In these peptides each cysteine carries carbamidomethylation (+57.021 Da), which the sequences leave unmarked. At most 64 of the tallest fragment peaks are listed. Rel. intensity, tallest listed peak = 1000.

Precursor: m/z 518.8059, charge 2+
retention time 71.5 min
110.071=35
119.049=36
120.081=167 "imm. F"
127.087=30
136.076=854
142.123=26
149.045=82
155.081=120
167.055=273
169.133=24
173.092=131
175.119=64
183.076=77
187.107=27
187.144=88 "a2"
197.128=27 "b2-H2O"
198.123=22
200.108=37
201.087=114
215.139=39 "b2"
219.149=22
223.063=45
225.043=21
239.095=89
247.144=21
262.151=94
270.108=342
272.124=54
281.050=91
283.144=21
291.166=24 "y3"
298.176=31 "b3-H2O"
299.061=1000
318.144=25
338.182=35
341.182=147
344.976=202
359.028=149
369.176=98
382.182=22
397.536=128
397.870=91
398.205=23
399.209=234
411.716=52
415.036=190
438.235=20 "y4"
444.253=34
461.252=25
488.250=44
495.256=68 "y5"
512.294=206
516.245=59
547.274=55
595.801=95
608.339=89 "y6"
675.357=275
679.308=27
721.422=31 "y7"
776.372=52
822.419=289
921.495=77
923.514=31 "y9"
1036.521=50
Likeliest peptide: LTTIIGFGSK
Estimated probability: 90%
Modified residues: none; Theoretical neutral mass: 1035.5964 Da; Error: +0.8 ppm; Cleavages seen: 7 of 9; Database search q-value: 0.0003; Source protein: Transketolase (A0A0F7SRS6); Protein's organism: Phaffia rhodozyma; Observed mass: 1035.597 Da; Order not fixed by the main ion series: G8-K10

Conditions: The sample originates from Phaffia rhodozyma. Recorded for this sample: strain: CBS 6938; material: cells; time: 12 h culture; extract: K-ε-GG ubiquitin remnant peptide enrichment. Protein digestion was performed with trypsin. Measured on Q Exactive HF-X (HCD).